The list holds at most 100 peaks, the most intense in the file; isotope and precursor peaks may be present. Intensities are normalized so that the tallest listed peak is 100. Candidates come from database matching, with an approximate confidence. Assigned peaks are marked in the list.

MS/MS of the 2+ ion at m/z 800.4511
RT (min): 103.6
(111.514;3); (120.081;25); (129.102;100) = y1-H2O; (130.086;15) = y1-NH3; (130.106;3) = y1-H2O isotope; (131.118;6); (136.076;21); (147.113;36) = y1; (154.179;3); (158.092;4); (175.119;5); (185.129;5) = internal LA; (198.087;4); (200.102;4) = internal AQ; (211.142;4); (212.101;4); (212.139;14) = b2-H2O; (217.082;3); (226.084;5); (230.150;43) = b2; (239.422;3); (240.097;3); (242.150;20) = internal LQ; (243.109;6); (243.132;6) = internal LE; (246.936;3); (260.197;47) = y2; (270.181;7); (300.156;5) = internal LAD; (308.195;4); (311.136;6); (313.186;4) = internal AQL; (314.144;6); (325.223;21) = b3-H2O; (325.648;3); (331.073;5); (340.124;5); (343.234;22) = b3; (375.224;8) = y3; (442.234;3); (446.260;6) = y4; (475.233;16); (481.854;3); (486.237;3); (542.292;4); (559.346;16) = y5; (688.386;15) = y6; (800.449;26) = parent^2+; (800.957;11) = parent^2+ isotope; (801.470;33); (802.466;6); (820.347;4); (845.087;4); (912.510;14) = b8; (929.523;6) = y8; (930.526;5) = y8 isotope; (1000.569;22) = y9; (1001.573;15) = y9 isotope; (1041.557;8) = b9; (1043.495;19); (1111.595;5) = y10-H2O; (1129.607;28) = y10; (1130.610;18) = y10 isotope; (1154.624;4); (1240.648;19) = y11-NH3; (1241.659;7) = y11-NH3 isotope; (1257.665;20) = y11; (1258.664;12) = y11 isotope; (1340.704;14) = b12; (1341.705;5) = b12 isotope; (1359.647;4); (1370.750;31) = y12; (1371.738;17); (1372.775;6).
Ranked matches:
1. TKLQEAQLELADIK: 99%
Precursor mass error: -0.2 ppm | From protein: Protein phosphatase 1 regulatory subunit 12B (Ppp1r12b, Q8BG95) | Protein positions: 892-905 | Residues the ladder does not order: T1-K2, Q7-L8

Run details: Source organism: Mus musculus. Conditions of this sample: material: whole brain lysate immunoprecipitate; treatment: control IgG IP; extract: gel plug in-gel tryptic digest. Digestion of the proteins employed trypsin. The fragmentation method was HCD, and the measurements were made on Q Exactive Plus.